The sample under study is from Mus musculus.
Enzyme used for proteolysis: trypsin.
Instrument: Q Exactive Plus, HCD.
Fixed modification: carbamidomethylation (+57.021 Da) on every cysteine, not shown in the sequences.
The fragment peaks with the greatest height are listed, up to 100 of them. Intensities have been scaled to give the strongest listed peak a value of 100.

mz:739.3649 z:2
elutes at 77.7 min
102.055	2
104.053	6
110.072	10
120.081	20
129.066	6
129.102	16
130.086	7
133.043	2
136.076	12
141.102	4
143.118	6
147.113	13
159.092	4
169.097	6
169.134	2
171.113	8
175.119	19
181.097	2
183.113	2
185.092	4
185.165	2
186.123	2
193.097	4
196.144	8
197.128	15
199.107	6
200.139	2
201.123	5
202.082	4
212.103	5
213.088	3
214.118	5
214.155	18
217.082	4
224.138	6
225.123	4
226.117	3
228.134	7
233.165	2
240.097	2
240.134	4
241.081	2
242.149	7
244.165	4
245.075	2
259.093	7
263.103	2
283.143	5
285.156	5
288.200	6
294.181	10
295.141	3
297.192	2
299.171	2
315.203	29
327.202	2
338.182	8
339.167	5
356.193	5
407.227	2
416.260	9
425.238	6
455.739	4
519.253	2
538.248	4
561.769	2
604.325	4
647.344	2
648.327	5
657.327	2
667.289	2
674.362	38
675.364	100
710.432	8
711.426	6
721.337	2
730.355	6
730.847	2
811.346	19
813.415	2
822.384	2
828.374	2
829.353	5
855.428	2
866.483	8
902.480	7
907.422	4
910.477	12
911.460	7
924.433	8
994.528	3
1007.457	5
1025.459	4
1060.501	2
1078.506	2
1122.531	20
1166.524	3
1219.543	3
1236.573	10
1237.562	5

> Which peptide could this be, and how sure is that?
QINPTLGSQ(deam)EDFK
Confidence: confident

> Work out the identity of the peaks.
120.081 is imm. F | 1122.531 is y10 | 811.346 is y7 | 214.155 is a2 | 129.102 is y1-H2O | 147.113 is y1 | 294.181 is y2 | 1236.573 is y11 | 924.433 is y8 | 338.182 is b3-H2O | 130.086 is y1-NH3 | 242.149 is b2 | 730.355 is parent-H2O++ | 224.138 is b2-H2O | 356.193 is b3 | 339.167 is b3-NH3 | 225.123 is b2-NH3 | 538.248 is y4 | 1219.543 is y11-NH3 | 1166.524 is b11-H2O | 561.769 is y10++ | 667.289 is y5 | 102.055 is imm. E | 730.847 is parent-NH3++

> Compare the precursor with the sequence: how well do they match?
The m/z calculates to 739.3621, so the error is +3.8 ppm.

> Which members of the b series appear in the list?
b2 and b3.

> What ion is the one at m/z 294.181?
The identity of the m/z 294.181 peak is y2: the last 2 residues (FK), charge 1+.